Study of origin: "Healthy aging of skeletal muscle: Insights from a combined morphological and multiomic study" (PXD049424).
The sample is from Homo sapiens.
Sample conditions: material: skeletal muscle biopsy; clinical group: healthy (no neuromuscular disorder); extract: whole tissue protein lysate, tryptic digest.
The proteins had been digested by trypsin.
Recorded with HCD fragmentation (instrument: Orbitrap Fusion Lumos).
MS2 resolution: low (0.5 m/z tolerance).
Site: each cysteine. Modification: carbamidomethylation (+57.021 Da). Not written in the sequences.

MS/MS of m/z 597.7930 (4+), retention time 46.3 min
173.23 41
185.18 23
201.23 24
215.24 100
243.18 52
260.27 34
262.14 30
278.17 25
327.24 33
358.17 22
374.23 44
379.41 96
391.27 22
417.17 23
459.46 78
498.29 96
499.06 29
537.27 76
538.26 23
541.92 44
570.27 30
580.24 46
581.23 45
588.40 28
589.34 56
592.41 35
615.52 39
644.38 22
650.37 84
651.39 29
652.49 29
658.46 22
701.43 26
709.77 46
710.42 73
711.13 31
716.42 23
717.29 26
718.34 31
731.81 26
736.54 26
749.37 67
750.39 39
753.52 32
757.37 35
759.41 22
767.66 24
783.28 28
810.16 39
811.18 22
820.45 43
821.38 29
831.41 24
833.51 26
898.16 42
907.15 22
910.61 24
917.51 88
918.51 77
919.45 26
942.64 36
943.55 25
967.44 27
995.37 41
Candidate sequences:
#1 IEDM(ox)AM(ox)MTHLHEPAVLYNLK [moderate]
#2 IEDM(ox)AMM(ox)THLHEPAVLYNLK [very weak]
#3 IEDMAM(ox)M(ox)THLHEPAVLYNLK [very weak]
The doubt is over which residue is modified.
Observed mass: 2387.143 Da
Peak annotations (top candidate): y2+ (260.27), y3+ (374.23), y4+ (537.27), y5+ (650.37), y6+ (749.37), y7+ (820.45), y8+ (917.51), y10++ (592.41), y12++ (717.29), y14++ (833.51), y15++ (907.15), y16++ (942.64), b2+ (243.18), b3+ (358.17), b12++ (736.54), y4+ 13C (538.26), y5+ 13C (651.39), y6+ 13C (750.39), y7+ 13C (821.38)